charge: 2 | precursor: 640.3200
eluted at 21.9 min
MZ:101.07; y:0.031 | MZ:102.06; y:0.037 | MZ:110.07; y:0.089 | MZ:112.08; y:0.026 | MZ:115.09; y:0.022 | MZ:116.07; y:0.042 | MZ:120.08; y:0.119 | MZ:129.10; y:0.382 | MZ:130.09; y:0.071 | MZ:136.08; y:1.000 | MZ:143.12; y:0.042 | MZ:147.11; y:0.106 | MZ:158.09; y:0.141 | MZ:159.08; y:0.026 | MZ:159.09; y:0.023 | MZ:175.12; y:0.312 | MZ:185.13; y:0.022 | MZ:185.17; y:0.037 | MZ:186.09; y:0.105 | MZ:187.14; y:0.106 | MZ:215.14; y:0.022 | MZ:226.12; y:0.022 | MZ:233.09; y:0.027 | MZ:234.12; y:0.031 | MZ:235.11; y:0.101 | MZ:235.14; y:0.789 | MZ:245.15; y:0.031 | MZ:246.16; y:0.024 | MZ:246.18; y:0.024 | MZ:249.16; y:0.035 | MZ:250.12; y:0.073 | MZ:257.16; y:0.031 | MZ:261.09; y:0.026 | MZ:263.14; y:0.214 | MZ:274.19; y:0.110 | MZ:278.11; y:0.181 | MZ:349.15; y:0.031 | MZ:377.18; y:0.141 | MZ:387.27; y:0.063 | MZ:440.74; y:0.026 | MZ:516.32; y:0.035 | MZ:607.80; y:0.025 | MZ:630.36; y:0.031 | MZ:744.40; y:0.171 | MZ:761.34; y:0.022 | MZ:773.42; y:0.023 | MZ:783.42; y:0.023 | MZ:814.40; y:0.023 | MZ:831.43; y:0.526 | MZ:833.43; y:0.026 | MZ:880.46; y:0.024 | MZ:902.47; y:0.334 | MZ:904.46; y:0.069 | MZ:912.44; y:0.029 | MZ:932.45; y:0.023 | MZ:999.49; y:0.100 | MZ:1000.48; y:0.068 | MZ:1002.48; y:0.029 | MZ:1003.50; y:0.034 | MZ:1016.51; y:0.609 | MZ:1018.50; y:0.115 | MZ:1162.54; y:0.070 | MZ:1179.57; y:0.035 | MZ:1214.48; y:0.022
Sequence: VYNASNNELVR via the M+1 peak
Certainty: 0.90
Modifications: none | Calculated monoisotopic mass: 1277.6364 Da | Explained intensity: 72% | Protein match: Small ribosomal subunit protein eS8 (RPS8, P62241) | Position in protein: 82-92 | Precursor neutral mass: 1278.625 Da (M+1 peak) | Order not shown by the fragments: none
Ion assignments: E immonium = 102.06 | Y immonium = 136.08 | y1-NH3 = 158.09 | internal AS = 159.08 | y1 = 175.12 | internal NA = 186.09 | a2 = 235.14 | internal YN-CO = 250.12 | y2-NH3 = 257.16 | b2 = 263.14 | y2 = 274.19 | internal YN = 278.11 | internal YNA = 349.15 | b3 = 377.18 | y3 = 387.27 | y4 = 516.32 | y5 = 630.36 | y6 = 744.40 | y7 = 831.43 | y8 = 902.47 | y9-NH3 = 999.49 | y9 = 1016.51 | y10-NH3 = 1162.54 | y10 = 1179.57

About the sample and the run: Biological source: Homo sapiens. The method of fragmentation was HCD.